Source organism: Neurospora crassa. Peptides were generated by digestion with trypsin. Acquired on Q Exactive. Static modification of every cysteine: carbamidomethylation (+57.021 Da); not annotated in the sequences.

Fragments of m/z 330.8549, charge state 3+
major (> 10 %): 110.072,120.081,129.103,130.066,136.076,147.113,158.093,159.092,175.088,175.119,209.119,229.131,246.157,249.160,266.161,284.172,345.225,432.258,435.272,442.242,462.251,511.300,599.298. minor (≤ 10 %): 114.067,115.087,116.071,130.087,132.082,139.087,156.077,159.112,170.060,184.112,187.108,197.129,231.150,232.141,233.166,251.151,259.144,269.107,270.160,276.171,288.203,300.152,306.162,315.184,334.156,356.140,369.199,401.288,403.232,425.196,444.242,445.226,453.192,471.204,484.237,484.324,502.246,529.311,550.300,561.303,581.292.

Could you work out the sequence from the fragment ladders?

The neutral mass is 989.543 Da for the 3+ precursor at m/z 330.8549.

Series: y; read from: C-terminus; start: water plus a proton (19.018):
y1 175.119: +156.101 = R
y2 246.157: +71.038 = A
y3 345.225: +99.068 = V
y4 432.258: +87.033 = S
y5 529.311: +97.053 = P
How far from the last y ion to MH+? 461.24 = a gap, not read here

Beginning at a proton (1.007), read the b ions from the N-terminus:
b2 276.171: +275.164 = possibly F + K
b3 462.251: +186.080 = W

What the steps support is <275.164>WPSVAR; they leave the rest open.

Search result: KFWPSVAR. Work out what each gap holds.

The gap of 275.164 is KF, calculated 275.163.
Whole peptide: calculated 989.545 Da, measured 989.543.

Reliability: near certain
Labelled peaks:
y1 175.119
y2 246.157
y3 345.225
y4 432.258
y5 529.311
b2 276.171
b3 462.251
y1-NH3 158.093
y2-NH3 229.131
y5-H2O 511.300
b2-NH3 259.144
b3-H2O 444.242
b3-NH3 445.226
imm(F) 120.081
imm(W) 159.092